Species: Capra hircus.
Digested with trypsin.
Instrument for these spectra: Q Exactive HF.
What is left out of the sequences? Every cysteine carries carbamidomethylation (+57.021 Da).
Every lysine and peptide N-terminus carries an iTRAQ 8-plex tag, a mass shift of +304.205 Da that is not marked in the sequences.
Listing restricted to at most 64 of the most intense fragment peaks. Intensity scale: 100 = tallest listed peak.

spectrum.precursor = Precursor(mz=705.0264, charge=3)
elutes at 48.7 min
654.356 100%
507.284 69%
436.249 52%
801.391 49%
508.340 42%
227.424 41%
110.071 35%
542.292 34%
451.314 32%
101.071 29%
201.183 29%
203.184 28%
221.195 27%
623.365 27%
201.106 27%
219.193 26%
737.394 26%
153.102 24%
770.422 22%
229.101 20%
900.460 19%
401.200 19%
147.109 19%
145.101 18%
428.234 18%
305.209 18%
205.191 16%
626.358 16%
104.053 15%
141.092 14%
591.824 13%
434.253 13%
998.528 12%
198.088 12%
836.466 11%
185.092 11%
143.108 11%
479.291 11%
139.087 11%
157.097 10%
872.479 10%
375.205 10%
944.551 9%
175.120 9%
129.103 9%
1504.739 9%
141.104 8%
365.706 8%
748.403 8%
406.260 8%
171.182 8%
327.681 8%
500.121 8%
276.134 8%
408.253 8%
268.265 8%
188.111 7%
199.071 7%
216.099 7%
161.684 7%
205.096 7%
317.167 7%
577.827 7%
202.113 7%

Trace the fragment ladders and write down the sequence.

The precursor sits at m/z 705.0264 with charge 3+, so the neutral mass is 2112.057 Da.

Start at 19.018 (water plus a proton) and follow the y series from the C-terminus:
y1 451.314: +432.296 = K(+304.21)
y2 508.340: +57.026 = G
y3 623.365: +115.025 = D
y4 770.422: +147.057 = F
y6 998.528: +228.106 = a gap (could be D + L/I, or E + V, or M + P, in either order)
From the last y ion to the intact peptide (MH+): 1114.54 = residues left unassigned

b ladder (N-terminus first), start = proton (1.007):
b1 436.249: +435.242 = M with the terminal +304.21
b2 507.284: +71.035 = A
b3 654.356: +147.072 = F
b4 801.391: +147.035 = M(+15.99)
b5 900.460: +99.069 = V

b 900.460 plus y 998.528 differs from the neutral mass plus two protons by 215.08 = a gap (could be N + T, or Q + S, in either order)

Reading, N- to C-terminus: MAFM[Oxidation]V<215.08><228.106>FDGK (unresolved stretches are given as masses).

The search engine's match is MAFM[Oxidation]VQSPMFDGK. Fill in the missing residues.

- QS: calculated 215.091, observed 215.08
- PM: calculated 228.093, observed 228.106
Calculated mass 2112.067 Da; observed 2112.057 Da.

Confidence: 99%
Fragment annotation: 101.071 = imm Q, 104.053 = imm M, 305.209 = whole tag, 408.253 = a1, 436.249 = b1, 451.314 = y1, 479.291 = a2, 507.284 = b2, 508.340 = y2, 623.365 = y3, 626.358 = a3, 654.356 = b3, 737.394 = b4-CH4SO, 770.422 = y4, 801.391 = b4, 836.466 = b5-CH4SO, 900.460 = b5, 998.528 = y6